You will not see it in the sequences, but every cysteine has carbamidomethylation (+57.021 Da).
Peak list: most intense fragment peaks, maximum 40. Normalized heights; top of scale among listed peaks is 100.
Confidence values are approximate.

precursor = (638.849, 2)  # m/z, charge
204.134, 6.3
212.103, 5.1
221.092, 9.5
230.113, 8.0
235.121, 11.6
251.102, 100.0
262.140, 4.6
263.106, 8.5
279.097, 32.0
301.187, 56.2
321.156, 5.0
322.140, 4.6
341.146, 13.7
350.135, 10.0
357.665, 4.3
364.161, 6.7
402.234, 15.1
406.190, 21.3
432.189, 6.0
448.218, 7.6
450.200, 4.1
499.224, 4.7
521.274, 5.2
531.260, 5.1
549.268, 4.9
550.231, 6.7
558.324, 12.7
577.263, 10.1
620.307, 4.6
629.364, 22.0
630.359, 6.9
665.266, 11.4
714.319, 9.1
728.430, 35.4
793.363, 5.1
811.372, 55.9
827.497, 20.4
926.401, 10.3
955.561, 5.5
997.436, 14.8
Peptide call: YGTQVVAGVTPGK
How sure: very strong, 99%
PTMs: none
Calculated mass: 1275.6823 Da
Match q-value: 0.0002
From protein: Succinate--CoA ligase [ADP-forming] subunit alpha (sucD, O67547)
Protein's organism: Aquifex aeolicus
Termini: one end was not made by the enzyme
Peak labels: y2 204.134, y3 301.187, y4 402.234, y6 558.324, y7 629.364, y8 728.430, y9 827.497, y10 955.561, b2 221.092, b3 322.140, b4 450.200, b5 549.268, b4-H2O 432.189, b5-H2O 531.260, a5 521.274

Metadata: This sample is of Aquifex aeolicus origin. Sample details: strain: VF5; material: cells; medium: SME mineral medium with thiosulfate under H2/CO2; time: late exponential phase; extract: total protein extract (5% SDS), S-Trap digestion. The protein sample was treated with trypsin for digestion. MS/MS on Q Exactive, fragmentation by HCD.